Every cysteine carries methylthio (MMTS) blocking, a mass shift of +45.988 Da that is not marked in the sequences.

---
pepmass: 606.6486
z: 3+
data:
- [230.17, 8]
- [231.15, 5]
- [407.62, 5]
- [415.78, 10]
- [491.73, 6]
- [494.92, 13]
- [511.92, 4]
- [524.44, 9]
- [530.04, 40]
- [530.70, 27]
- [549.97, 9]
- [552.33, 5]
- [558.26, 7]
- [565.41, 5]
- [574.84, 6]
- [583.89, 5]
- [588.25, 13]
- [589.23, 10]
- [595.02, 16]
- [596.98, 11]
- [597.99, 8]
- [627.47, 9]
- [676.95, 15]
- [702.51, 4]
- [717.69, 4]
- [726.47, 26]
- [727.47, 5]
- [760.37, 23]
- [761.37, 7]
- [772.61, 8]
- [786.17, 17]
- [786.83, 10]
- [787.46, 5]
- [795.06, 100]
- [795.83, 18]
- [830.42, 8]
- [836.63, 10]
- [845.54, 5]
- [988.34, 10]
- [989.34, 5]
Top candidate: TKHVVHQPMPHNHQK (confidence 99%)
Mods: none
Monoisotopic mass: 1816.9267 Da
Error: -1.5 ppm
Source protein: Multifunctional fusion protein (BEMITA_LOCUS764, A0A7S5HGP2)
Protein positions: 78-92
Residues the ladder does not order: T1-K2, P8-M9, P10-H13
Fragment ions: 230.17: b2, 415.78: b7^2, 494.92: y8^2, 530.04: b9^2, 565.41: b5, 627.47: y10^2, 676.95: y11^2, 702.51: b6, 726.47: y12^2, 760.37: y6, 761.37: y6 iso1, 772.61: b13^2, 795.06: y13^2, 830.42: b7, 836.63: b14^2, 988.34: y8, 989.34: y8 iso1

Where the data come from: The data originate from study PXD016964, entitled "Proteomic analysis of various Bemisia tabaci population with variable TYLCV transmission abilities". Species: Bemisia tabaci. Sample details: material: whole adult insects; medium: cotton seedlings. Proteolytic enzyme: trypsin. Run on LTQ Orbitrap Velos. Expect fragment mass errors of up to 0.5 m/z.